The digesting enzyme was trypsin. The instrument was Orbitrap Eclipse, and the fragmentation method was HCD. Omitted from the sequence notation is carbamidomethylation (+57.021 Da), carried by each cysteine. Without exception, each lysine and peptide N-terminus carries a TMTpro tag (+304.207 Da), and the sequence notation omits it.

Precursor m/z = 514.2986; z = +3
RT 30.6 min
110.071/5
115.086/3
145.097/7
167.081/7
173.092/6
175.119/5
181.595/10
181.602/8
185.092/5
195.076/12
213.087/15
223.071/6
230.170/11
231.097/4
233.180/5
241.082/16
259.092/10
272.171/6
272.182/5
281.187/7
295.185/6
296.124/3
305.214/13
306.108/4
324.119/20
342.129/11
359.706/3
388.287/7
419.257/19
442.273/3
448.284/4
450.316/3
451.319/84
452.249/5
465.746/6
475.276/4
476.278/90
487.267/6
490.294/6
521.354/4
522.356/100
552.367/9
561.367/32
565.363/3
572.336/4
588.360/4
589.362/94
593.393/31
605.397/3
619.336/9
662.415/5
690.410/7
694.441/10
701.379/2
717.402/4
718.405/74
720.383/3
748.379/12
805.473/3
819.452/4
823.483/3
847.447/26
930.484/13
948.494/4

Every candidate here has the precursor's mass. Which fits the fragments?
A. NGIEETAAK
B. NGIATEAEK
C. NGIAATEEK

A, peptide NGIEETAAK. b and y ions matched in the spectrum: 11 for A, 4 for B and 4 for C.

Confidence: very strong, 99%
Peak assignments: 145.097: int TA-CO | 173.092: int TA | 213.087: int ET-H2O | 231.097: int ET | 241.082: int EE-H2O | 259.092: int EE | 305.214: intact tag | 419.257: b1 | 448.284: a2 | 451.319: y1 | 476.278: b2 | 522.356: y2 | 561.367: a3 | 572.336: b3-NH3 | 589.362: b3 | 593.393: y3 | 690.410: a4 | 694.441: y4 | 701.379: b4-NH3 | 718.405: b4 | 805.473: y5-H2O | 819.452: a5 | 823.483: y5 | 847.447: b5 | 930.484: b6-H2O | 948.494: b6